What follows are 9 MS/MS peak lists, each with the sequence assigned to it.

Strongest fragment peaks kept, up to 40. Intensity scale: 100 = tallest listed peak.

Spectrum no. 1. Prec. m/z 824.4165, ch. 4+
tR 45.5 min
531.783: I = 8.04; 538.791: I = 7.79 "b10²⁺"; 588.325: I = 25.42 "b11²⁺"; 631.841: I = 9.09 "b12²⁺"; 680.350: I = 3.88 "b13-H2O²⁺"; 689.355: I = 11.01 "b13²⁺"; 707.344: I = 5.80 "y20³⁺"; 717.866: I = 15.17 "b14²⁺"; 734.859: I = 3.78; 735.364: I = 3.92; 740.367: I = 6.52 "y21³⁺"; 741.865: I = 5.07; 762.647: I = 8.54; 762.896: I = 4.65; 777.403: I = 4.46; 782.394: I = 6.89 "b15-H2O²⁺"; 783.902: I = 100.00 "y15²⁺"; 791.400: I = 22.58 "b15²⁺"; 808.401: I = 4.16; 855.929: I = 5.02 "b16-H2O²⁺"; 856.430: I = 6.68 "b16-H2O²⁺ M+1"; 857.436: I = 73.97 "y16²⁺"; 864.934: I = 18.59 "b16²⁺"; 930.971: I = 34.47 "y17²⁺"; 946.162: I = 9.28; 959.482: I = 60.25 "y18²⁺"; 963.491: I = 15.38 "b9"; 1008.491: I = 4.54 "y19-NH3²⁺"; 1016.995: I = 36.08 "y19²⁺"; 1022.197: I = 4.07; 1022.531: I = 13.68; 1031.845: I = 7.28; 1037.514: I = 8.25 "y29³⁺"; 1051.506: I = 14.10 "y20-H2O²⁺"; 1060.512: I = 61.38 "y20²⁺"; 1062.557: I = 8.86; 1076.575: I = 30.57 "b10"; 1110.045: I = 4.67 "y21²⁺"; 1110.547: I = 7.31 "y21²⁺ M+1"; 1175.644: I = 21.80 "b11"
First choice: AIEINDHVALVSDGFFPMGDTVELAAQHGIK - 0.90
Precursor error: -0.7 ppm; Protein: Bifunctional purine biosynthesis protein PurH (purH, P67543)

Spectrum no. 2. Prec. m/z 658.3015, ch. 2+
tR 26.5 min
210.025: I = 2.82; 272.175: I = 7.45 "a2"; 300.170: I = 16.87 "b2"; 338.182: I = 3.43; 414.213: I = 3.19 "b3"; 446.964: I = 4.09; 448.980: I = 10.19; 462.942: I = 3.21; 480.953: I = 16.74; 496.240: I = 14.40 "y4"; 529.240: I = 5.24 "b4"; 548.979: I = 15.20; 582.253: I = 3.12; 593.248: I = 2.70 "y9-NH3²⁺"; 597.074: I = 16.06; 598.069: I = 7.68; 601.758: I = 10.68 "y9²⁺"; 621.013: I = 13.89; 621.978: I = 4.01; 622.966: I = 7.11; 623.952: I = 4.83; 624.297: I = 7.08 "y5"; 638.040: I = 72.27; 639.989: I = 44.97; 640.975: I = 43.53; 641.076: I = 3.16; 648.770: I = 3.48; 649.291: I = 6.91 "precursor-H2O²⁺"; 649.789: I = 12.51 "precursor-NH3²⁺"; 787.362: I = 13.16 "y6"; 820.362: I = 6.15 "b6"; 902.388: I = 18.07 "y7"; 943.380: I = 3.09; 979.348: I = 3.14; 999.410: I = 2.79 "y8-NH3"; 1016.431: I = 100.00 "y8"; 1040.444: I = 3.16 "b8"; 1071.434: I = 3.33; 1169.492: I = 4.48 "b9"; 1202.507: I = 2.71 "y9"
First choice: LWNDYQGYEK - 0.99
Precursor error: +0.3 ppm

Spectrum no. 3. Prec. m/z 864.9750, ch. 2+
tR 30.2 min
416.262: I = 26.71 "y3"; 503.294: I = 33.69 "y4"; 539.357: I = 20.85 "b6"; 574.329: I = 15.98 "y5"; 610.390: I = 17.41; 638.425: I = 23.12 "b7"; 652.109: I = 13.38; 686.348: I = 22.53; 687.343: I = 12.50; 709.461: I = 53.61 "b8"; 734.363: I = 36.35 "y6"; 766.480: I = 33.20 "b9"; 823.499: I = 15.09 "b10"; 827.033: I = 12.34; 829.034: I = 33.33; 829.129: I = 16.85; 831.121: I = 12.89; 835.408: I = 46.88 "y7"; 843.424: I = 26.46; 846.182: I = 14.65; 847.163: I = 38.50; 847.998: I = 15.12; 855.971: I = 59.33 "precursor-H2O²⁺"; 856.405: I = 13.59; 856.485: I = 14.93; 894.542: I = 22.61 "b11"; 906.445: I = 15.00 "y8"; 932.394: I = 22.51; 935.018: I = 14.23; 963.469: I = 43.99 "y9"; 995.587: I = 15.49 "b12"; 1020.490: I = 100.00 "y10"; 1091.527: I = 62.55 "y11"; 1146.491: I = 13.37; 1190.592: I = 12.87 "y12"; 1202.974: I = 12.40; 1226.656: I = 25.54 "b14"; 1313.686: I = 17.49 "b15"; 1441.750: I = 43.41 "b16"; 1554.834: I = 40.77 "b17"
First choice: IVVVGAVAGGATC[Carbamidomethyl]ASQIR - 0.99
Precursor error: +0.1 ppm; Protein: Coenzyme A disulfide reductase (cdr, Q99VC0)

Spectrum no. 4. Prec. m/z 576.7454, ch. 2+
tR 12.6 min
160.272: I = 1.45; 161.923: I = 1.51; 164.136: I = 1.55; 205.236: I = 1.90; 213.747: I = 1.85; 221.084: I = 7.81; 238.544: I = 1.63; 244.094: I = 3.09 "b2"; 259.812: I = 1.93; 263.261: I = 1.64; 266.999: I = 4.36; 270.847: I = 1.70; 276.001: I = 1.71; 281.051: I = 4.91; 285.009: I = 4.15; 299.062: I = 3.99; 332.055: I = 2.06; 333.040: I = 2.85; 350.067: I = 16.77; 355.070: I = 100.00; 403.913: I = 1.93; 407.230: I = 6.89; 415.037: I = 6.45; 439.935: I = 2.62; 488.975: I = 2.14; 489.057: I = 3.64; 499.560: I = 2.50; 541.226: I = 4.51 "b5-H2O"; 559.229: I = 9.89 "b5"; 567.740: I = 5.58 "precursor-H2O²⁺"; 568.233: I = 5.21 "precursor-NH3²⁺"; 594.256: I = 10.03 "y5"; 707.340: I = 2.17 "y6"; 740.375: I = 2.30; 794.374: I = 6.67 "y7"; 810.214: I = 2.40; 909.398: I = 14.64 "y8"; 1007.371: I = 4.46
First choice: DQDSIDM[Oxidation]ANK - 0.90
Precursor error: -0.2 ppm; Protein: Bifunctional purine biosynthesis protein PurH (purH, P67543)

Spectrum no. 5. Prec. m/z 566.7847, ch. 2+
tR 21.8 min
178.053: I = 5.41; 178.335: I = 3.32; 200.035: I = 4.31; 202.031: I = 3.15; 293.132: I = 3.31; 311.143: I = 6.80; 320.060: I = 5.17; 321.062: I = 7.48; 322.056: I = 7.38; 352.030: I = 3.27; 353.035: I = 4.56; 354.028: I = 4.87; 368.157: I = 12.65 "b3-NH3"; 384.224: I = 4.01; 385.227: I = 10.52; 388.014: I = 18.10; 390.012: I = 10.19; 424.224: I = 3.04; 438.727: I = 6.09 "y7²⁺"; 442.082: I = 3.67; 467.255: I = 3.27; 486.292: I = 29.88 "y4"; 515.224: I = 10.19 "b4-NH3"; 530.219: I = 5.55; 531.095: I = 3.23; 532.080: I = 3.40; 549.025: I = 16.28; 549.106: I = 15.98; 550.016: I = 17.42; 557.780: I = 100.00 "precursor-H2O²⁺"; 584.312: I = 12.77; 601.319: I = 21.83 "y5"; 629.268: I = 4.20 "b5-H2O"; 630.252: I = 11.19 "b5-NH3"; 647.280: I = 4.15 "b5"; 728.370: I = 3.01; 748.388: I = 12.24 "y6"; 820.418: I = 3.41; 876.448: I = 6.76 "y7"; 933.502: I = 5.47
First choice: QQQFDPELK - 0.99
Precursor error: -1.1 ppm; Protein: Probable endonuclease 4 (nfo, P63537)

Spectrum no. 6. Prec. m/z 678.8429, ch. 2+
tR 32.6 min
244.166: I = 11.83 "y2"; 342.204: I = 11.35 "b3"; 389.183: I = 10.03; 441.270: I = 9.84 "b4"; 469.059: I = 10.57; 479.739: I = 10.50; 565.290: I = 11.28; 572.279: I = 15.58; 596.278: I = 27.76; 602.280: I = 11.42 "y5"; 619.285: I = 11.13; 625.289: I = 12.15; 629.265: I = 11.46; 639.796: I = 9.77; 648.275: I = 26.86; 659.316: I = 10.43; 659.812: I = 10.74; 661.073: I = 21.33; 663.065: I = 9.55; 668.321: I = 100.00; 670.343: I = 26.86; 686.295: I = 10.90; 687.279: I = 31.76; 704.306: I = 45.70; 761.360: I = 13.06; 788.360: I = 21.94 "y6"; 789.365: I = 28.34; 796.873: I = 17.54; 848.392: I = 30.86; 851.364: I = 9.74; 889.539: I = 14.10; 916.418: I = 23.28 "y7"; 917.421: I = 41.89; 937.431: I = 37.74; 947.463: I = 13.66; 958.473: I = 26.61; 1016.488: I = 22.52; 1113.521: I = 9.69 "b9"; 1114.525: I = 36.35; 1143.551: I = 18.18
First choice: IDIVQWNEDPK - 0.99
Precursor error: -0.7 ppm; Protein: Transcription termination/antitermination protein NusA (nusA, A0A6G4QKM0)

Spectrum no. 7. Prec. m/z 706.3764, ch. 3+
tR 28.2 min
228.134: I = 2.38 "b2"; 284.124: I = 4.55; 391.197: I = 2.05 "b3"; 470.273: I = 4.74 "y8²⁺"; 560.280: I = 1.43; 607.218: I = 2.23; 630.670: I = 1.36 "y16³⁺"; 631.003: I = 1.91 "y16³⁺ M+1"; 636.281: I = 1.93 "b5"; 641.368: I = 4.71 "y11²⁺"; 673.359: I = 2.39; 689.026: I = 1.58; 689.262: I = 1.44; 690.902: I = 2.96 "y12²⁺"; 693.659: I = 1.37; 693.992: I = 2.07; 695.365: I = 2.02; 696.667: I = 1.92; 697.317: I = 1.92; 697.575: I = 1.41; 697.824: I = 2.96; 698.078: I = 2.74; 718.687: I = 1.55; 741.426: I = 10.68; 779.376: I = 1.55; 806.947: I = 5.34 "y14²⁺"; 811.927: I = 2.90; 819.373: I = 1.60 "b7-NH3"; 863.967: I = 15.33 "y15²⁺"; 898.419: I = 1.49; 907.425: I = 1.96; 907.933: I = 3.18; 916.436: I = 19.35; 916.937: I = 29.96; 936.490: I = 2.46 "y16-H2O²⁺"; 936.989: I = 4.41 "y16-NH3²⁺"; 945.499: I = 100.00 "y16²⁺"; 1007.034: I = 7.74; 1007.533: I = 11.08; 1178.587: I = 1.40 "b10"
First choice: NIYNMTVTQIPTNKPVQR - 0.90
Precursor error: -1.2 ppm; Protein: Protein translocase subunit SecA 1 (secA1, Q99VM2)

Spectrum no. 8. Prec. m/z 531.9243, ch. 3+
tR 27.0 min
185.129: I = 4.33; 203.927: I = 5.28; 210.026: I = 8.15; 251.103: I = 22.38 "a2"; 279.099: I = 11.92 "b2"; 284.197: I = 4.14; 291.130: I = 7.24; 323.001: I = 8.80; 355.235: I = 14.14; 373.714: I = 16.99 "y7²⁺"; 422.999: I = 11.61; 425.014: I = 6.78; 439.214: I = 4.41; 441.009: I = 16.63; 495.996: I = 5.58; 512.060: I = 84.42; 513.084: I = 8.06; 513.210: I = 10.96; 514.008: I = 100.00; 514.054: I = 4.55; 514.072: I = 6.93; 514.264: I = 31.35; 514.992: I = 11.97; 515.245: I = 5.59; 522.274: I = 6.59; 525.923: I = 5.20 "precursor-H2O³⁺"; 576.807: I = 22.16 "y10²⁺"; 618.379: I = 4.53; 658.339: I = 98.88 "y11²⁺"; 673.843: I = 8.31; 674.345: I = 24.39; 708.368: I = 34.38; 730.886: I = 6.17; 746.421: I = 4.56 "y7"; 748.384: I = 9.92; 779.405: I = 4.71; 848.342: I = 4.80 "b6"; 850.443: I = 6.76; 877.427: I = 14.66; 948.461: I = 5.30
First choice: DYYDKYPGQFVAK - 0.90
Precursor error: -0.0 ppm

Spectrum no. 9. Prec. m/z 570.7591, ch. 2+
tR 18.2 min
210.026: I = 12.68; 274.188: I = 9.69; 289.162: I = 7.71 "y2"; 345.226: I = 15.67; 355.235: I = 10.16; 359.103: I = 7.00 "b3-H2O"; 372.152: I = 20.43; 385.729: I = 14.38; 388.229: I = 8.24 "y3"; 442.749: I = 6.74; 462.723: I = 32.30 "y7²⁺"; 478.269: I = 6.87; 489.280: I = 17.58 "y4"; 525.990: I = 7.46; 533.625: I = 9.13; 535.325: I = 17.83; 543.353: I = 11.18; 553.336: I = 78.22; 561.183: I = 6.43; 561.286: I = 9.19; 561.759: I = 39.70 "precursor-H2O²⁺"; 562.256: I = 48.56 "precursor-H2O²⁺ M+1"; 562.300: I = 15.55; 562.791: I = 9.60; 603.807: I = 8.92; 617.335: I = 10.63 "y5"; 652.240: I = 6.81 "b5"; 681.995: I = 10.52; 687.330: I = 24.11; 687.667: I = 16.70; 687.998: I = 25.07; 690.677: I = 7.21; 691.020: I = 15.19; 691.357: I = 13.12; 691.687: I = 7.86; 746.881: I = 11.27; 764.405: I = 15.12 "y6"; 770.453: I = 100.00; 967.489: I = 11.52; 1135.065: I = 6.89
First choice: DTC[Carbamidomethyl]FQTVNR - 0.99
Precursor error: +0.6 ppm

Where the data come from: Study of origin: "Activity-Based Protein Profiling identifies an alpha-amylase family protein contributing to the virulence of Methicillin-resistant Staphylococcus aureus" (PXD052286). Sample species: Staphylococcus aureus. Conditions of this sample: strain: USA300 JE2; material: cells; medium: tryptic soy agar with 100 mM MgCl2; time: 24 h growth; extract: streptavidin enrichment of probe-labelled proteins. Proteolytic enzyme: trypsin. Note that the data were acquired on LTQ Orbitrap with CID fragmentation.